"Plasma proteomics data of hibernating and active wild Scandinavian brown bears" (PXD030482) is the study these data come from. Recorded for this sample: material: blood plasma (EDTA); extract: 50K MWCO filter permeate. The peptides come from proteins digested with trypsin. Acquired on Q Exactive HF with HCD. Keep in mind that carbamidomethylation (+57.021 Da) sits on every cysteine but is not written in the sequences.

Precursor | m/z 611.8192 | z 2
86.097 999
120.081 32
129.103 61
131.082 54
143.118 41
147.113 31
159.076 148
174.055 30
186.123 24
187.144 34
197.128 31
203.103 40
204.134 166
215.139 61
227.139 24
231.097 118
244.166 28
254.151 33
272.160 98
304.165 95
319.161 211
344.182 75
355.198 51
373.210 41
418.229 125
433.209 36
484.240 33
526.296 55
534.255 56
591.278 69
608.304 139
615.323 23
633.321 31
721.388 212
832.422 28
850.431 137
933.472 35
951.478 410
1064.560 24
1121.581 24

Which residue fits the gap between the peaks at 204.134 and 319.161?
Observed 115.027, residue mass 115.027, matched to aspartate (D).

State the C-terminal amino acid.
K = lysine.

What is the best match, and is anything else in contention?
TGITELW[Trp->Kynurenin]VDGK (highly likely, 90%)

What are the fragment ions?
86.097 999 immonium L/I
120.081 32 ?
129.103 61 y1-H2O
131.082 54 a2
143.118 41 ?
147.113 31 y1
159.076 148 b2
174.055 30 ?
186.123 24 y2-H2O
187.144 34 internal IT-CO
197.128 31 internal IT-H2O
203.103 40 internal TE-CO
204.134 166 y2
215.139 61 internal IT
227.139 24 ?
231.097 118 internal TE
244.166 28 a3
254.151 33 b3-H2O
272.160 98 b3
304.165 95 internal LW[Trp->Kynurenin]
319.161 211 y3
344.182 75 internal ITE
355.198 51 b4-H2O
373.210 41 b4
418.229 125 y4
433.209 36 internal ELW[Trp->Kynurenin]
484.240 33 b5-H2O
526.296 55 ?
534.255 56 internal TELW[Trp->Kynurenin]
591.278 69 y5-NH3
608.304 139 y5
615.323 23 ?
633.321 31 ?
721.388 212 y6
832.422 28 y7-H2O
850.431 137 y7
933.472 35 y8-H2O
951.478 410 y8
1064.560 24 y9
1121.581 24 y10

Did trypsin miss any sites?
It has none.

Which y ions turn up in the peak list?
y1, y2, y3, y4, y5, y6, y7, y8, y9 and y10.